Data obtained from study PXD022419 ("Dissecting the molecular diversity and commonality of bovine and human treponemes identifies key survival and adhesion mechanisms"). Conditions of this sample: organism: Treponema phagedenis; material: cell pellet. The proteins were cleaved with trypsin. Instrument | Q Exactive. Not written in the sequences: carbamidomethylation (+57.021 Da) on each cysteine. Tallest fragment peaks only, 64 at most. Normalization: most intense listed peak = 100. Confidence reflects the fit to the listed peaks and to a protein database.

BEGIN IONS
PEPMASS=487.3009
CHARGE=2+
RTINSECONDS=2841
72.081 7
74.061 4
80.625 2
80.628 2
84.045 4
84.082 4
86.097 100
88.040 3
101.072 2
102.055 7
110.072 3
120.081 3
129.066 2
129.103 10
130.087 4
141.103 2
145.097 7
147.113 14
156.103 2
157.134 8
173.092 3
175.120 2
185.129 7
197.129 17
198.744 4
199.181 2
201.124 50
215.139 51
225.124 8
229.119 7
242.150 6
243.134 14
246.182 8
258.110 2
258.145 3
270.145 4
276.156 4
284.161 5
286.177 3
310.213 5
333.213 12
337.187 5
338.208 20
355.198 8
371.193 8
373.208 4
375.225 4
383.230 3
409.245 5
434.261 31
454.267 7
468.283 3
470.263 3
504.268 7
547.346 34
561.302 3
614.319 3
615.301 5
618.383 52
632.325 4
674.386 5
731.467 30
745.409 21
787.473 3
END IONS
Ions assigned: 72.081 (imm(V)) | 74.061 (imm(T)) | 84.045 (imm(E-H2O)) | 84.082 (imm(K-NH3)) | 86.097 (imm(L/I)) | 102.055 (a1) | 129.103 (y1-H2O) | 130.087 (y1-NH3) | 147.113 (y1) | 157.134 (int. LA-CO) | 185.129 (int. LA) | 215.139 (a2) | 225.124 (b2-H2O) | 243.134 (b2) | 246.182 (y2) | 286.177 (int. AIT) | 333.213 (y3) | 338.208 (b3-H2O) | 373.208 (int. AITS) | 409.245 (b4-H2O) | 434.261 (y4) | 547.346 (y5) | 618.383 (y6) | 731.467 (y7)
Assignment: ELLAITSVK (confidence 0.99)
Modified residues: none; Theoretical neutral mass: 972.5855 Da; Precursor mass error: +1.7 ppm; Intensity explained: 65%; Bonds covered: 7 of 8; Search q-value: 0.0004; Source protein: mannose-6-phosphate isomerase (manA, A0AAE6M811); Residues: 298-306